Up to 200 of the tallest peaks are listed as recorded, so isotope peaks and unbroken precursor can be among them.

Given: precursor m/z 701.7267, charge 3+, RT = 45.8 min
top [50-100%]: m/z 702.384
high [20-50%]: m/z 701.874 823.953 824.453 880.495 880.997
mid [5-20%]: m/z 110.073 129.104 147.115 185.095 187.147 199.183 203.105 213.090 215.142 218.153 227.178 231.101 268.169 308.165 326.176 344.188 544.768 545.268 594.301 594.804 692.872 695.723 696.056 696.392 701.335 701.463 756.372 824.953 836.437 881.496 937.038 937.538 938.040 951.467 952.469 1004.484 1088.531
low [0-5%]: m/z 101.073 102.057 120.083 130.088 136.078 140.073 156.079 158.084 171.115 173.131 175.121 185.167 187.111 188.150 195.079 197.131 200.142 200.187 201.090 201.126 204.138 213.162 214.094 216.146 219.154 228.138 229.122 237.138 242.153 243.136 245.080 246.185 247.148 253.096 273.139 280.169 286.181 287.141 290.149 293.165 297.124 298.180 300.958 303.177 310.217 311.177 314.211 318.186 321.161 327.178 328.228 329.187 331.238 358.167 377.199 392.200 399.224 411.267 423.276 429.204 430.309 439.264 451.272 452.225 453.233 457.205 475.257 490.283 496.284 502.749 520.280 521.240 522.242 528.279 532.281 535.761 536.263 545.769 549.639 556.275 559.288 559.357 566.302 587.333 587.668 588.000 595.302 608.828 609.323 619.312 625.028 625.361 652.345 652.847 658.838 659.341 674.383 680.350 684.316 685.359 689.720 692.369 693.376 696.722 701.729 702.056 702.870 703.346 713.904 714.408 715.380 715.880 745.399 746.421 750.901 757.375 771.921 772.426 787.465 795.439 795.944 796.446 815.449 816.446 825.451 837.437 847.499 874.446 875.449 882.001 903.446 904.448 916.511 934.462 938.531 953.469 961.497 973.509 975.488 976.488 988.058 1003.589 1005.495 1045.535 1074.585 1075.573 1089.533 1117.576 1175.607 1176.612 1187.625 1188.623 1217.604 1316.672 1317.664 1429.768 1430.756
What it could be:
* ETIIGYRPKEELDEVIAK | 99%
Formula: C94H155N23O31; Monoisotopic mass: 2102.1259 Da; Matched intensity: 47%; Cleavages seen: 14 of 17; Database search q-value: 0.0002; From protein: Thioredoxin (trxA, A0A1D2K295); Organism: Brochothrix thermosphacta; Measured neutral mass: 2102.158 Da; Stretches of unproven order: E1-T2, R7-P8, K9-E10
Assigned peaks:
* 147.115 = y1
* 218.153 = y2
* 331.238 = y3
* 430.309 = y4
* 559.357 = y5
* 674.383 = y6
* 787.465 = y7
* 916.511 = y8
* 587.333 = y10 2+
* 713.904 = y12 2+
* 795.439 = y13 2+
* 823.953 = y14 2+
* 880.495 = y15 2+
* 937.038 = y16 2+
* 625.028 = y16 3+
* 231.101 = b2
* 344.188 = b3
* 1429.768 = b12
* 129.104 = y1-H2O
* 130.088 = y1-NH3
* 200.142 = y2-H2O
* 201.126 = y2-NH3
* 314.211 = y3-NH3
* 329.187 = y6-NH3 2+
* 213.090 = b2-H2O
* 326.176 = b3-H2O
* 439.264 = b4-H2O
* 496.284 = b5-H2O
* 659.341 = b6-H2O
* 815.449 = b7-H2O
* 102.057 = a1
* 203.105 = a2
* 695.723 = precursor-H2O 3+
* 701.729 = precursor 3+
* 171.115 = internal IG
* 185.167 = internal VI-CO
* 187.147 = internal TI-CO
* 197.131 = internal TI-H2O
* 199.183 = internal II-CO
* 213.162 = internal VI
* 215.142 = internal TI
* 227.178 = internal II
* 229.122 = internal LD
* 243.136 = internal EL
* 245.080 = internal DE
* 310.217 = internal TII-H2O
* 328.228 = internal TII
* 358.167 = internal ELD
* 377.199 = internal GYR
* 490.283 = internal IGYR
* 136.078 = imm(Y)
* 188.150 = internal TI-CO iso1
* 200.187 = internal II-CO iso1
* 214.094 = b2-H2O iso1
* 216.146 = internal TI iso1
* 327.178 = b3-H2O iso1
* 625.361 = y16 3+ iso1
* 696.056 = precursor-H2O 3+ iso1
* 696.392 = precursor-H2O 3+ iso2
* 696.722 = precursor-H2O 3+ iso3
* 714.408 = y12 2+ iso1
* 795.944 = y13 2+ iso1
* 796.446 = y13 2+ iso2
* 816.446 = b7-H2O iso1
* 824.453 = y14 2+ iso1
* 824.953 = y14 2+ iso2
* 825.451 = y14 2+ iso3
* 880.997 = y15 2+ iso1
* 881.496 = y15 2+ iso2
* 882.001 = y15 2+ iso3
* 937.538 = y16 2+ iso1
* 938.040 = y16 2+ iso2
Probable co-eluting peptide: VSVITFHSLEDR, charge 2, m/z 701.88; its peaks: y1 175.121, b2 187.111, b3 286.181, y2 290.149, y4 532.281, y5 619.312, y6 756.372, y7 903.446, y9 1117.576

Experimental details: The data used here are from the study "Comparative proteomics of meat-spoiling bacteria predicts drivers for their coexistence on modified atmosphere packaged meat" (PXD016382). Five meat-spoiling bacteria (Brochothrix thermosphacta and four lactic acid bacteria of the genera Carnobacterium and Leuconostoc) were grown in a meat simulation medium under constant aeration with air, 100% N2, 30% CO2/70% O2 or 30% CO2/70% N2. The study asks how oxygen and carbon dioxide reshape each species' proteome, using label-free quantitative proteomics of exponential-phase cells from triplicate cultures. Enzyme: trypsin. Note that the data were acquired on Q Exactive HF-X with HCD fragmentation.